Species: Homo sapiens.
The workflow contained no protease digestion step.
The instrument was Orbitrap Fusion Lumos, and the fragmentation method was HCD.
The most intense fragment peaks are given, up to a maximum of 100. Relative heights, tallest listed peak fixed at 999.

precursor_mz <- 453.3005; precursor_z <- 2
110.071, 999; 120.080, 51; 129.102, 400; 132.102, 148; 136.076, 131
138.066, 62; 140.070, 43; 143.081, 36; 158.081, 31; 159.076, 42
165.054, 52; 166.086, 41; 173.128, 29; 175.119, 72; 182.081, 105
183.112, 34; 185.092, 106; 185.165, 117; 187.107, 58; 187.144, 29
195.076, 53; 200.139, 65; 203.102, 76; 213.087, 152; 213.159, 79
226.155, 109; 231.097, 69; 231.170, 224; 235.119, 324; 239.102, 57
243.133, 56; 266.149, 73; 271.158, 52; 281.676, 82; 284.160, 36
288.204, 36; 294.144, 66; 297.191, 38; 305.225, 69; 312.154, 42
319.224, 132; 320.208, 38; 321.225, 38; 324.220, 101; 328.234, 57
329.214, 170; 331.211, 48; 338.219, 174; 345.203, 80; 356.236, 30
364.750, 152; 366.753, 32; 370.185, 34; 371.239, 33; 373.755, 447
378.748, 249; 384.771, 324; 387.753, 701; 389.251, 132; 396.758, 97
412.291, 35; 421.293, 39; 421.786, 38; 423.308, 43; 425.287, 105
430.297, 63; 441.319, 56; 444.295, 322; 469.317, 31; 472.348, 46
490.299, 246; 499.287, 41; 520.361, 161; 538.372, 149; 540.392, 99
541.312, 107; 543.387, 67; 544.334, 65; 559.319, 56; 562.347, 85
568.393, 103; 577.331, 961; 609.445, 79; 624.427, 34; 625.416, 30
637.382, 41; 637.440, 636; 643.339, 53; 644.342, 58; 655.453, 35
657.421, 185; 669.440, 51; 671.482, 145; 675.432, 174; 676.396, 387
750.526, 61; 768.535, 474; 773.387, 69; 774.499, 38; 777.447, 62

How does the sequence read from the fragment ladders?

Precursor neutral mass is 904.586 Da (m/z 453.3005, charge state 2+).

y ions read from the C-terminal end; the starting point is water plus a proton (19.018):
y1 132.102: +113.084 = L/I
y2 231.170: +99.068 = V
y4 472.348: +241.178 = a gap that may be K + L/I (this step gives no order)
y5 543.387: +71.039 = A
y6 671.482: +128.095 = K
y7 768.535: +97.053 = P
Last y -> MH+ (whole peptide): 137.06 = H

b ions, from the N-terminus, starting at a proton (1.007):
b2 235.119: +234.112 = a gap that may be A + Y, or F + S, or H + P (this step gives no order)
b 562.347: +327.228 = a gap that this step does not resolve
b 675.432: +113.085 = L/I
b 774.499: +99.067 = V
From the last b ion to the whole peptide (MH+, less water): 113.08 = L/I

b 562.347 plus y 472.348 differs from the neutral mass plus two protons by 128.09 = K

Calculated mass 904.586 Da; matched peptide HPKAKLVL. Telling L from I takes more than these masses.

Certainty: 99%
Fragment ions:
| m/z | ion |
|---|---|
| 110.071 | imm H |
| 132.102 | y1 |
| 213.159 | y2-H2O |
| 231.170 | y2 |
| 235.119 | b2 |
| 281.676 | b5(2+) |
| 297.191 | internal PKA |
| 328.234 | internal KAK |
| 329.214 | b6-H2O(2+) |
| 338.219 | b6(2+) |
| 345.203 | b3-H2O |
| 378.748 | b7-H2O(2+) |
| 384.771 | y7(2+) |
| 387.753 | b7(2+) |
| 412.291 | internal AKLV |
| 425.287 | internal PKAK |
| 441.319 | internal KAKL |
| 444.295 | precursor-H2O(2+) |
| 472.348 | y4 |
| 538.372 | internal PKAKL |
| 543.387 | y5 |
| 544.334 | b5-H2O |
| 562.347 | b5 |
| 637.440 | internal PKAKLV |
| 657.421 | b6-H2O |
| 671.482 | y6 |
| 675.432 | b6 |
| 768.535 | y7 |
| 774.499 | b7 |